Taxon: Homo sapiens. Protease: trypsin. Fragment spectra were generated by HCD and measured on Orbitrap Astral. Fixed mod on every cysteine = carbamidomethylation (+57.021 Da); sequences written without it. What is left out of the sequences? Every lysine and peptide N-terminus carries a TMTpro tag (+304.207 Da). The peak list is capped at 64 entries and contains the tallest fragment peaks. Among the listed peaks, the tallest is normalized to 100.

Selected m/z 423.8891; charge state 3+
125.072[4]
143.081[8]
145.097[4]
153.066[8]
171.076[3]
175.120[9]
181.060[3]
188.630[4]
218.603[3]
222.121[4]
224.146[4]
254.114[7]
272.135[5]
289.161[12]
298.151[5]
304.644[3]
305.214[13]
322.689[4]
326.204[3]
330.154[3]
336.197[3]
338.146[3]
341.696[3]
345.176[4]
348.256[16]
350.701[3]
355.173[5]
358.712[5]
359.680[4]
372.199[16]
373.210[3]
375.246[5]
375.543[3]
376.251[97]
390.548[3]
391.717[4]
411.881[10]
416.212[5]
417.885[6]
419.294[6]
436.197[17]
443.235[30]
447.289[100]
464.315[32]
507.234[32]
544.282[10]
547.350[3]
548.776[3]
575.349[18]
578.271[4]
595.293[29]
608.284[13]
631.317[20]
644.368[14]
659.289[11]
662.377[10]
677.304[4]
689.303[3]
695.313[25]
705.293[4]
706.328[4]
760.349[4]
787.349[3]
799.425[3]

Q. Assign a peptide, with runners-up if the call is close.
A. AAQSTAM(+15.99)NR, confident

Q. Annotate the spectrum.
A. 175.12 y1 | 218.60 y3^2+ | 272.14 y2-17 | 289.16 y2 | 304.64 y5^2+ | 305.21 cleaved tag | 348.26 a1 | 372.20 y3-64 | 376.25 b1 | 417.89 precursor-18^3+ | 419.29 a2 | 436.20 y3 | 443.24 y4-64 | 447.29 b2 | 507.23 y4 | 544.28 y5-64 | 547.35 a3 | 575.35 b3 | 608.28 y5 | 631.32 y6-64 | 644.37 b4-18 | 662.38 b4 | 677.30 y6-18 | 695.31 y6

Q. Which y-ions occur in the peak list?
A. y1, y2, y3, y4, y5 and y6.

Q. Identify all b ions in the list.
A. b1, b2, b3 and b4.